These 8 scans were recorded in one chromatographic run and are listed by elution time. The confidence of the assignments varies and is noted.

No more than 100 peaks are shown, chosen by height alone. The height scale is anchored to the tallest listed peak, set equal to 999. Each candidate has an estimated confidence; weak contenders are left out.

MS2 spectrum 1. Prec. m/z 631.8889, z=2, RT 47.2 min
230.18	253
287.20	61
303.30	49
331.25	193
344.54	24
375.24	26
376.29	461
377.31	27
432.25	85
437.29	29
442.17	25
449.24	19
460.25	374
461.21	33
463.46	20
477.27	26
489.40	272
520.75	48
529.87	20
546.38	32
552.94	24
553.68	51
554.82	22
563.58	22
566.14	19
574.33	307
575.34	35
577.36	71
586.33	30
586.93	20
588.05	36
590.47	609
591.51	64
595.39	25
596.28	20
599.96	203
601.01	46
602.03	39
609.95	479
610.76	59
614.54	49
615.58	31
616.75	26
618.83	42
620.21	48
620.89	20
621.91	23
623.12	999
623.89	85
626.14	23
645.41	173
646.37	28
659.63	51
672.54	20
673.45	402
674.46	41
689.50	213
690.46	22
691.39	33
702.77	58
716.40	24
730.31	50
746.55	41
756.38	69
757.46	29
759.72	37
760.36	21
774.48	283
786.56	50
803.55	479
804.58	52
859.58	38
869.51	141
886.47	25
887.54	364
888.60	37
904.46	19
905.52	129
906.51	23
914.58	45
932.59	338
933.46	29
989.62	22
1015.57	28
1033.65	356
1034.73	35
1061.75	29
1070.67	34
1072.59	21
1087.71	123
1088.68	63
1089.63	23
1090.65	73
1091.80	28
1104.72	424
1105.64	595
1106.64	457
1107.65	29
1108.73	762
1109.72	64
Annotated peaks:
- 303.30: a1
- 331.25: b1
- 376.29: y1
- 377.31: y1 13C
- 432.25: a2
- 460.25: b2
- 461.21: b2 13C
- 489.40: y2
- 546.38: a3
- 574.33: b3
- 575.34: b3 13C
- 590.47: y3
- 591.51: y3 13C
- 623.12: parent-H2O^2
- 645.41: a4
- 673.45: b4
- 674.46: b4 13C
- 689.50: y4
- 690.46: y4 13C
- 756.38: b5-H2O
- 774.48: b5
- 786.56: y5-NH3
- 803.55: y5
- 804.58: y5 13C
- 859.58: a6
- 869.51: b6-H2O
- 887.54: b6
- 888.60: b6 13C
- 914.58: y6-H2O
- 932.59: y6
- 933.46: y6 13C
Best match: (tmt)-TENVTLK(tmt), probability 0.99
Monoisotopic mass: 1261.7647 Da
Error: -1.2 ppm
Species: Homo sapiens
Neutral mass: 1261.763 Da
Order not fixed by the main ion series: none

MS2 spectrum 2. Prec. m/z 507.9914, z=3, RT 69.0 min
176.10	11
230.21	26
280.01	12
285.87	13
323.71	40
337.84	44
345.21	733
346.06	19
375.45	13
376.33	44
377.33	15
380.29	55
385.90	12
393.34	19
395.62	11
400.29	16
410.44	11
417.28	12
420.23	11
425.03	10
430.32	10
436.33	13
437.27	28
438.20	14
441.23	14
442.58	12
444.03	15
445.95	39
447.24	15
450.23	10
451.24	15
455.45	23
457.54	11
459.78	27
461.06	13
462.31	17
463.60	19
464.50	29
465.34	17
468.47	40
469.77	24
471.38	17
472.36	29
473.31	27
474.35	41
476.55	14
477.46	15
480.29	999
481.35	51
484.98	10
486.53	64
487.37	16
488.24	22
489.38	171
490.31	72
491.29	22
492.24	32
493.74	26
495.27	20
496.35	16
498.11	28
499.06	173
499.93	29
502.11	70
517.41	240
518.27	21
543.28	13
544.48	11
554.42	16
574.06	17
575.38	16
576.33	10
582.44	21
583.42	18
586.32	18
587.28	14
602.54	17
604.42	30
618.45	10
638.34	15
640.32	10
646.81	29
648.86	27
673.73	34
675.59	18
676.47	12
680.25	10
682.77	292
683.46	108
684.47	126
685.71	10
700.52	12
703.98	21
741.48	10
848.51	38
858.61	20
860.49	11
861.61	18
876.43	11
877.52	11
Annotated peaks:
- 468.47: y6^2
- 472.36: y2-NH3
- 489.38: y2
- 490.31: y2 13C
- 517.41: b5^2
- 604.42: y3
- 848.51: y5
Best match: (tmt)-K(tmt)SPFDIK(tmt), probability 0.90
Monoisotopic mass: 1520.9535 Da
Error: -0.7 ppm
Species: Homo sapiens
Neutral mass: 1520.952 Da
Order not fixed by the main ion series: P3-F4, I6-K7

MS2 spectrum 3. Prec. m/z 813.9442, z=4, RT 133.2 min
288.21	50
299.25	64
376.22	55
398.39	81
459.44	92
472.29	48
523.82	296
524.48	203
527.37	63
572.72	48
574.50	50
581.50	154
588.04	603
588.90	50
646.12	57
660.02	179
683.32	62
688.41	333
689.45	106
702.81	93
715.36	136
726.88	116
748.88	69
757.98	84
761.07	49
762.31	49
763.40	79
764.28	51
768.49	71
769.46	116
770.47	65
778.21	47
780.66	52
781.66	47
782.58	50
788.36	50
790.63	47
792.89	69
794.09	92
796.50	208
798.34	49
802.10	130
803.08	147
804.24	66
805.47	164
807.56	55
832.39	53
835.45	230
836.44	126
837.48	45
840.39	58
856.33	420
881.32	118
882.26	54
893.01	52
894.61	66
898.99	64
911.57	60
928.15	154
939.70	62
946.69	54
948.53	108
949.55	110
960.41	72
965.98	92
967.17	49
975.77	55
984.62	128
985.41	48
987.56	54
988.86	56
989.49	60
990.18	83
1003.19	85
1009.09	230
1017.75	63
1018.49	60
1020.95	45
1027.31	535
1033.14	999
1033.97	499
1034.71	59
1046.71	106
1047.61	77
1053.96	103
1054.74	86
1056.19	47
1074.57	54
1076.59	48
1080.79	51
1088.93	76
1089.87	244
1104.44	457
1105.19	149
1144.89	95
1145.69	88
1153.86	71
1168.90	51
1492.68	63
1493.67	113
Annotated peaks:
- 398.39: y3-H2O
- 459.44: y6^2
- 472.29: b2
- 523.82: y7^2
- 581.50: y8^2
- 588.04: y11^3
- 660.02: y13^3
- 688.41: b4
- 689.45: b4 13C
- 702.81: y14^3 or y10^2
- 769.46: y16^3
- 835.45: b5
- 836.44: b5 13C
- 881.32: y11^2
- 928.15: y20^3
- 948.53: b6
- 1027.31: b21^3
- 1046.71: y7 or b14^2
- 1053.96: y14^2
- 1076.59: b7
- 1104.44: b15^2
- 1492.68: b11
Best match: (tmt)-ELTDFLQAETDK(tmt)LEDEK(tmt)SGLQR, probability 0.99
Monoisotopic mass: 3251.7494 Da
Error: -0.5 ppm
Species: Homo sapiens
Neutral mass: 3251.748 Da
Order not fixed by the main ion series: E1-L2, T3-D4, T10-D11, K12-E14, K17-Q21

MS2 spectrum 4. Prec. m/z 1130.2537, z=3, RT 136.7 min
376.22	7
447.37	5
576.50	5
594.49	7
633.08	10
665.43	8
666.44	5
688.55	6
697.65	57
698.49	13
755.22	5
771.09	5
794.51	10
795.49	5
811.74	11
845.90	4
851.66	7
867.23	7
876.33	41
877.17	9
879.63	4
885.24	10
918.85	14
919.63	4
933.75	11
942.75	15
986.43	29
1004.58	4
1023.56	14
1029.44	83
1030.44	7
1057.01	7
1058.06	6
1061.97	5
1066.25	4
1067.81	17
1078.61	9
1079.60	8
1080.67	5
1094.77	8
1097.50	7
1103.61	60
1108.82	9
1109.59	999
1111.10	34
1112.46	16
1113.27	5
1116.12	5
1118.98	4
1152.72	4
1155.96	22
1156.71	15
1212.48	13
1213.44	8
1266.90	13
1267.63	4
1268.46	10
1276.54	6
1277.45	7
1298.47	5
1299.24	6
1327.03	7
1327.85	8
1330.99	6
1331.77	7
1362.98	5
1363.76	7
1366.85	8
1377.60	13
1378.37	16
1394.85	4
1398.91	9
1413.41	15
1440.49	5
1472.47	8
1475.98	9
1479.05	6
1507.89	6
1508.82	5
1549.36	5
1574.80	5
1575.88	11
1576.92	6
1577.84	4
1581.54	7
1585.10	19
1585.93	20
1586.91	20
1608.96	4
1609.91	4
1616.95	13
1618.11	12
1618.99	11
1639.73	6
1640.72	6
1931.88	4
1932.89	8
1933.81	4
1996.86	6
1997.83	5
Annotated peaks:
- 697.65: y8^2
- 876.33: y11^2
- 1155.96: y14^2
Best match: (ac)-MDEM(ox)ATTQISK(tmt)DELDELK(tmt)EAFAK(tmt), probability 0.50; alternatively (ac)-M(ox)DEMATTQISK(tmt)DELDELK(tmt)EAFAK(tmt), probability 0.40
These differ only in where the modification sits.
Species: Homo sapiens
Neutral mass: 3387.739 Da

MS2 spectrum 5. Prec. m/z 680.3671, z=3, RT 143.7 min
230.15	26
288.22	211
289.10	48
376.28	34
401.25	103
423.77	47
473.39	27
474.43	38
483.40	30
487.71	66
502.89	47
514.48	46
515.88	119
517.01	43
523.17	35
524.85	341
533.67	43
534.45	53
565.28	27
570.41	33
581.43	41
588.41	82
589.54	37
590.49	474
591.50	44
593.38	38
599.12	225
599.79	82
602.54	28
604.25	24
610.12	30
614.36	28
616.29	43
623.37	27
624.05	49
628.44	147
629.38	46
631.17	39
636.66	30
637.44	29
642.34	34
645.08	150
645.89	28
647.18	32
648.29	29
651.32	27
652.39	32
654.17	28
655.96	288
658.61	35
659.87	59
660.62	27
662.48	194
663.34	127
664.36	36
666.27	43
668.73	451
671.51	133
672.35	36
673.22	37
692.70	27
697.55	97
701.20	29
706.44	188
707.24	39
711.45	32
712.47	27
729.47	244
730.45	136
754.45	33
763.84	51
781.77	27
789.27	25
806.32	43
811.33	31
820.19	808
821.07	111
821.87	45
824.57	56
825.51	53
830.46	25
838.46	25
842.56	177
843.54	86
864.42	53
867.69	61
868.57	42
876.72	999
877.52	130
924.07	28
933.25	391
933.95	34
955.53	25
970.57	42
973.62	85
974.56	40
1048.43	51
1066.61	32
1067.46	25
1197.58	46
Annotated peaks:
- 288.22: y2
- 401.25: y3
- 524.85: b7-H2O^2
- 588.41: y10^2
- 590.49: b8-H2O^2
- 599.12: b8^2
- 616.29: b3-H2O
- 628.44: y5
- 629.38: y5 13C
- 655.96: b9^2
- 697.55: b10-H2O^2
- 706.44: b10^2
- 711.45: y6-H2O
- 729.47: y6
- 730.45: y6 13C
- 820.19: b12^2
- 842.56: y7
- 843.54: y7 13C
- 864.42: b5
- 876.72: b13^2
- 933.25: b14^2
- 973.62: y8
- 974.56: y8 13C
- 1066.61: b7
- 1067.46: b7 13C
- 1197.58: b8
Best match: (tmt)-FC(cam)PTETTMLTNILLR, probability 0.90
Monoisotopic mass: 2038.0794 Da
Error: +0.0 ppm
Species: Homo sapiens
Neutral mass: 2038.079 Da
Order not fixed by the main ion series: F1-E5, N11-I12

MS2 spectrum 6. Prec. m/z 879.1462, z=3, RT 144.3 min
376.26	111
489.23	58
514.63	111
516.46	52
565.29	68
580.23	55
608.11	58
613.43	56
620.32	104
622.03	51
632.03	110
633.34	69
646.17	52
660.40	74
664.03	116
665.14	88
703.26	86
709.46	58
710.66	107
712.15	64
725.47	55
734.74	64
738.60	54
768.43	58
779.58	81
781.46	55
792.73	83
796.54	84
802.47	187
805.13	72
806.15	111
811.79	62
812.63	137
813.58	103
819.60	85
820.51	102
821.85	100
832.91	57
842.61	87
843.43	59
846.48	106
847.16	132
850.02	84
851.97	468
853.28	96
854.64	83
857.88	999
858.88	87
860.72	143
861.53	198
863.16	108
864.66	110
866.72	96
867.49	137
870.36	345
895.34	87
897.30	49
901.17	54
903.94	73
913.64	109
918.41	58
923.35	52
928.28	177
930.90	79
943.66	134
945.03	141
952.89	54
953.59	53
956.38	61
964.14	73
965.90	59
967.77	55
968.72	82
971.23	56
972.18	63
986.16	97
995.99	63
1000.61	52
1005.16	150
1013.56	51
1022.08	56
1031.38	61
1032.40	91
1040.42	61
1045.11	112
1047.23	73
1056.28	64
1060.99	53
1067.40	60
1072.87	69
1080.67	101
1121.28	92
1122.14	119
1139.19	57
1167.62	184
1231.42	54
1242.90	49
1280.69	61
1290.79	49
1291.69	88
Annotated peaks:
- 489.23: b2
- 802.47: y14^2
- 842.61: y7
- 847.16: b13^2
- 861.53: b5
- 918.41: b6
- 943.66: y8
- 1000.61: y18^2
- 1032.40: b7
- 1080.67: y9
- 1139.19: b18^2
- 1167.62: y10
- 1231.42: b20^2
- 1280.69: y11
Best match: (tmt)-MQM(ox)PQGNPLLLSHTLQELLAR, probability 0.75; alternatively (tmt)-M(ox)QMPQGNPLLLSHTLQELLAR, probability 0.20
These differ only in where the modification sits.
Species: Homo sapiens
Neutral mass: 2634.417 Da

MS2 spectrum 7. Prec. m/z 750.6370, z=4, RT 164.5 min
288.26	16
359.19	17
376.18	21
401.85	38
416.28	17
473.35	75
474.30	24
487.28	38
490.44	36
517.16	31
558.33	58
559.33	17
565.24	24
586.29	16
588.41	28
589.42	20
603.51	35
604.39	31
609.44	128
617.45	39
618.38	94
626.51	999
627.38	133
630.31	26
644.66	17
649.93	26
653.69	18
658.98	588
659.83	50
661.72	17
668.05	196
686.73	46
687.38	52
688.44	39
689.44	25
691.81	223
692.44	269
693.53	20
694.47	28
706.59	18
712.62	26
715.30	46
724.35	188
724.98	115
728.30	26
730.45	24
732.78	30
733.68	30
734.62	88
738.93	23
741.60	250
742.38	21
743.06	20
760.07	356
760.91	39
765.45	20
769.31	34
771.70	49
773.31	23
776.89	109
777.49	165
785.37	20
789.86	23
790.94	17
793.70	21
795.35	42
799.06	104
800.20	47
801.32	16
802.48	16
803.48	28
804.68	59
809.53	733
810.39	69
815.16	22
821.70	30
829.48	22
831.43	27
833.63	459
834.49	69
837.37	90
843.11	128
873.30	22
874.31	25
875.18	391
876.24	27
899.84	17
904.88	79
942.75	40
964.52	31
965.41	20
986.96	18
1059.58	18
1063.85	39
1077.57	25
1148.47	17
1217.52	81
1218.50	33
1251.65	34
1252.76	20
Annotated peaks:
- 487.28: y4
- 558.33: y5
- 559.33: y5 13C
- 618.38: b9^2
- 626.51: y12^2
- 668.05: b10^2
- 687.38: y6
- 691.81: y13^2
- 724.35: b11^2
- 741.60: y14^2
- 760.07: b12^2
- 773.31: b5
- 776.89: y15^2
- 809.53: b13^2
- 829.48: y8
- 833.63: y16^2
- 875.18: b14^2
- 1217.52: b9-H2O
- 1218.50: b9-H2O 13C
- 1251.65: y12
- 1252.76: y12 13C
Best match: (tmt)-SVLEDMEDSVLAVMPPDIAAEAQALR, probability 0.99
Monoisotopic mass: 2998.5194 Da
Error: -0.2 ppm
Species: Homo sapiens
Neutral mass: 2998.519 Da
Order not fixed by the main ion series: S1-D5, M6-S9, P15-I18, Q23-R26

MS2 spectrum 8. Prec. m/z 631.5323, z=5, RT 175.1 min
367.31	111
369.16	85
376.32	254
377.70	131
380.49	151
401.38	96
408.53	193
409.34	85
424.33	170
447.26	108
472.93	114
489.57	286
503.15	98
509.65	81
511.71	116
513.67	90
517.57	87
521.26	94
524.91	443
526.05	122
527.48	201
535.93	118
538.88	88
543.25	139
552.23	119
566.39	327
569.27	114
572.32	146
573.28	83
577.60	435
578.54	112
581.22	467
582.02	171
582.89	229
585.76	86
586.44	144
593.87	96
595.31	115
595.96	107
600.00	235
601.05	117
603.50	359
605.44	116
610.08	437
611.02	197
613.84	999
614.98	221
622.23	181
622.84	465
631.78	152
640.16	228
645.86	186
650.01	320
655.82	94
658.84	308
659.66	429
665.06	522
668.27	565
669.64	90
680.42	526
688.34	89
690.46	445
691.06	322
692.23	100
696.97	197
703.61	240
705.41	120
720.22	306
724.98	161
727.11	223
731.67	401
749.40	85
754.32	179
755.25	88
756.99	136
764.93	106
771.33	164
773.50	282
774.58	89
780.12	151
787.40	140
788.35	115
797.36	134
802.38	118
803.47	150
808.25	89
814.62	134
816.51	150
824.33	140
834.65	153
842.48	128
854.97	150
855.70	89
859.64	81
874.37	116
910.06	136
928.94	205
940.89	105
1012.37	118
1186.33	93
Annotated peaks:
- 376.32: y1
- 447.26: y2
- 503.15: b3
- 566.39: y9^2
- 749.40: b5
- 816.51: y6
- 910.06: b16^2
Best match: (tmt)-SADFVVEAIGDDVGTLGFSVEGPSQAK(tmt), probability 0.99
Monoisotopic mass: 3152.6283 Da
Error: -1.0 ppm
Species: Homo sapiens
Neutral mass: 3152.625 Da
Order not fixed by the main ion series: S1-D3, F4-V5, V6-L16, G17-F18, S19-E21, G22-Q25

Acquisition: Species sampled: Homo sapiens. enzyme=trypsin. Instrument: Orbitrap Fusion Lumos; fragmentation: CID. Fragment tolerance: 0.5 m/z.